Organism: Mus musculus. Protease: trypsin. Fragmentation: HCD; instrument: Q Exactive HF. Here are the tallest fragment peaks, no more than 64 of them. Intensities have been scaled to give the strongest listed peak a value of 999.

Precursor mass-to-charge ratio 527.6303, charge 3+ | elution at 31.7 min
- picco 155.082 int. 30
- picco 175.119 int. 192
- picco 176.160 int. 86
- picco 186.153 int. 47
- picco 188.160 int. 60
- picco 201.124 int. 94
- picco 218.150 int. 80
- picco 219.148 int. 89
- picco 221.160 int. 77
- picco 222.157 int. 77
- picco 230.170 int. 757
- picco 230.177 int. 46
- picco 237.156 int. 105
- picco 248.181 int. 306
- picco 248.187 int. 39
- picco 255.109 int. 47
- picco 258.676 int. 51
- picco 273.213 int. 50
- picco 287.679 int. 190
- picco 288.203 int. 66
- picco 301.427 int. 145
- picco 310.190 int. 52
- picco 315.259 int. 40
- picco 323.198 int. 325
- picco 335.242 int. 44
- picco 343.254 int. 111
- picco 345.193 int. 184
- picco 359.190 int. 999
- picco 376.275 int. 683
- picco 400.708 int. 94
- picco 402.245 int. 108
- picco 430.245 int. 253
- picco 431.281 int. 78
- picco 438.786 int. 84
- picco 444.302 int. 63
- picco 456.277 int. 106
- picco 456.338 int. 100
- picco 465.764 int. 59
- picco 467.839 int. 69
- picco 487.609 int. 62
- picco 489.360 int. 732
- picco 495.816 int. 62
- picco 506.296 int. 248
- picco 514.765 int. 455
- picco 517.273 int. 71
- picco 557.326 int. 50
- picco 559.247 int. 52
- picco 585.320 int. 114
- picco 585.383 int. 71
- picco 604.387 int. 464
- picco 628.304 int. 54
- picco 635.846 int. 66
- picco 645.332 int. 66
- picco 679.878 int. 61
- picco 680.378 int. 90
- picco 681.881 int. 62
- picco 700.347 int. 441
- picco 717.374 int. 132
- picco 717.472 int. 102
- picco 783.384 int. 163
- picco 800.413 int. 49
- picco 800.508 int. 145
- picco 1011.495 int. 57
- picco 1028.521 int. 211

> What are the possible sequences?
(tmt)-SREDM(ox)IDIK(tmt) [0.99]

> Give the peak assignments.
230.170: whole tag
237.156: b2^2
359.190: b4^2
376.275: y1
456.277: b2-17
489.360: y2
506.296: precursor-64^3
585.320: b3-17
604.387: y3
700.347: b4-17
717.374: b4
717.472: y4
800.413: b5-64
800.508: y5-64
1028.521: b7-64